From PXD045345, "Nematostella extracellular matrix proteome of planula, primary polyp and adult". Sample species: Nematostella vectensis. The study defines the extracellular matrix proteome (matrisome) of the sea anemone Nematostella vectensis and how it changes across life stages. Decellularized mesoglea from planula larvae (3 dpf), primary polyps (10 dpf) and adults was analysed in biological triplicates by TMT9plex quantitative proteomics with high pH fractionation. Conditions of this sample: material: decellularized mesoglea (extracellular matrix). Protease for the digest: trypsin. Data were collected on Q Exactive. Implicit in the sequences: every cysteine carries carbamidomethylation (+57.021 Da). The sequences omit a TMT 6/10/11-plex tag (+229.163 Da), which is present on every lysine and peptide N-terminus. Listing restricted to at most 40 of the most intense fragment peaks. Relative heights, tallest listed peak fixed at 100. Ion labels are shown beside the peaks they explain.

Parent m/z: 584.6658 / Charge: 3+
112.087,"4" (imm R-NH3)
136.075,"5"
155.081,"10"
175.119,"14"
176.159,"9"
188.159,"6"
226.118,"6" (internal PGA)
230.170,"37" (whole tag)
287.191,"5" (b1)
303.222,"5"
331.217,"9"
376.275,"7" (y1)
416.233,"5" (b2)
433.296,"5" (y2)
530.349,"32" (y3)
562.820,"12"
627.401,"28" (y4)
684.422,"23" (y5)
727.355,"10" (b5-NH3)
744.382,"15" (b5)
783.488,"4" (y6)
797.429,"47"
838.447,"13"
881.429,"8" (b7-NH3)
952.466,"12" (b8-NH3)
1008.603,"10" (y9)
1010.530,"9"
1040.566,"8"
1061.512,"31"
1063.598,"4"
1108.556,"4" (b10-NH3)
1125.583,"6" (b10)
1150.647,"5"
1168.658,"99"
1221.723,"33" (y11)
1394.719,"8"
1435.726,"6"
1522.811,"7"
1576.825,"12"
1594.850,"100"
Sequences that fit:
- GEDGRPGAVGPPGK | secure
Error: +1.4 ppm | From protein: Fibrillar collagen NC1 domain-containing protein (NEMVEDRAFT_v1g205652, A7S288) | Protein's organism: Nematostella vectensis | Measured neutral mass: 1750.976 Da | Order not shown by the fragments: G4-R5, P6-A8